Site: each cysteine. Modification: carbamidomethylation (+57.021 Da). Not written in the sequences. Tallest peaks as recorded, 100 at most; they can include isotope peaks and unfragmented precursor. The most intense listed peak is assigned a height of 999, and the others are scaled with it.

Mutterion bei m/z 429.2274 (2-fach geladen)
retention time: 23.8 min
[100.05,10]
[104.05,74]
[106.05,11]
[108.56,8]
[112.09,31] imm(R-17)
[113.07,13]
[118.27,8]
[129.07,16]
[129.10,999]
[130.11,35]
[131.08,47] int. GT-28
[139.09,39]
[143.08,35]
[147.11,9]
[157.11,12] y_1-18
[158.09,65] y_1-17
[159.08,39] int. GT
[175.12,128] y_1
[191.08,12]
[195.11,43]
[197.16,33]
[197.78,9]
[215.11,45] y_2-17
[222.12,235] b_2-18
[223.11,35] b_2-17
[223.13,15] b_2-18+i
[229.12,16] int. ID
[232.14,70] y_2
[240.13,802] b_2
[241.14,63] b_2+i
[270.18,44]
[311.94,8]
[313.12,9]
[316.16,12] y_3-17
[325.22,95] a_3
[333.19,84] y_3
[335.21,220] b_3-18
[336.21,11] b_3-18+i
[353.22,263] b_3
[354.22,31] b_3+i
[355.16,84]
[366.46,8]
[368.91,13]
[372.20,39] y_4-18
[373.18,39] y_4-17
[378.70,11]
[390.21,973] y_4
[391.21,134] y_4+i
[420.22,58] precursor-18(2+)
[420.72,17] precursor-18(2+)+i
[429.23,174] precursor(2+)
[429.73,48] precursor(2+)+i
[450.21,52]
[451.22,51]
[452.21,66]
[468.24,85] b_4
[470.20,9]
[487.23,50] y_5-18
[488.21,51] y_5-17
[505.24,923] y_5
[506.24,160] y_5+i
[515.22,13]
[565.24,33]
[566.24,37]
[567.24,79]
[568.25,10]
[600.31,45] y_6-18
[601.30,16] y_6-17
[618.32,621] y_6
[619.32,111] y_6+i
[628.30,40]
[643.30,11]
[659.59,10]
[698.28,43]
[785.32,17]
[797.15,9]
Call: (-17.03)-QKIDGTGR
Confidence in the match: very strong
Alternatives: none in contention
Theoretical neutral mass: 856.4403 Da
Precursor mass error: -0.0 ppm
Share of listed intensity explained: 74%
Bonds covered: 6 of 7
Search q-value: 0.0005
From protein: Low-density lipoprotein receptor-related protein 2 (LRP2, P98164)
Position in protein: 768-775

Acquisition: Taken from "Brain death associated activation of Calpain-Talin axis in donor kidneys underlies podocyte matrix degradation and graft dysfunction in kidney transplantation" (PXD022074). Species: Homo sapiens. Enzyme: trypsin. The data come from Q Exactive HF.